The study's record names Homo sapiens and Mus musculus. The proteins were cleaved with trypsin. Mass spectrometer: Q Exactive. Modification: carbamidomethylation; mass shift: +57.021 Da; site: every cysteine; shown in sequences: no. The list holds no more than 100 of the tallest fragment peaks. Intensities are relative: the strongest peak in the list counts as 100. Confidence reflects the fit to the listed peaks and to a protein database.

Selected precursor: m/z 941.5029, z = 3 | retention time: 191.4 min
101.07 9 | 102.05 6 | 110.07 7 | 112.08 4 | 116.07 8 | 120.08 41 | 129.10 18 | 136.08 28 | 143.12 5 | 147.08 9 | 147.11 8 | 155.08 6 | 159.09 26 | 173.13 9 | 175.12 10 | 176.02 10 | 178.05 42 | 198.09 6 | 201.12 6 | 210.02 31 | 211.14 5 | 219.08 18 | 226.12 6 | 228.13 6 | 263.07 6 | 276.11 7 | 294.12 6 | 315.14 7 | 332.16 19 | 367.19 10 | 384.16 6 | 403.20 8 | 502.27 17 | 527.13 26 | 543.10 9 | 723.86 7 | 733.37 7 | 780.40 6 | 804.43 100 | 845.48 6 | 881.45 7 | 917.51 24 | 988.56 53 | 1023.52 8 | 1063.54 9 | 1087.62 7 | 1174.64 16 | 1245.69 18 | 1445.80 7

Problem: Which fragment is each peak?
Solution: 175.12 [y1 +R]; 804.43 [y7]; 917.51 [y8 +I]; 988.56 [y9 +A]; 1087.62 [y10 +V]; 1245.69 [y12 +AS]; 1445.80 [y14 +SL]; 219.08 [b2 +M[Oxidation]A]; 332.16 [b3 +L]; 403.20 [b4 +A]; 502.27 [b5 +V]; 155.08 [b2-CH4SO]; 173.13 [internal-SL-CO]; 201.12 [internal-SL]; 211.14 [internal-IP]; 228.13 [internal-IN]; 315.14 [internal-WQ]; 101.07 [Q immonium]; 120.08 [F immonium]; 159.09 [W immonium]

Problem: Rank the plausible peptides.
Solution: M[Oxidation]ALAVVDTFVWQSLASVAIPGFTINR
Estimated probability: 99%

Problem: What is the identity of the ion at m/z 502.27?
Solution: m/z 502.27 is identified as b5, representing the first 5 residues (MALAV), charge 1+.

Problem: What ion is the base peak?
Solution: The signal at m/z 804.43 corresponds to y7, namely the last 7 residues (PGFTINR), charge 1+.

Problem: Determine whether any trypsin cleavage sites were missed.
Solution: It has none.

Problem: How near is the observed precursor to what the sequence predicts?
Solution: That is an error of +1.1 ppm, since the calculated m/z is 941.5018.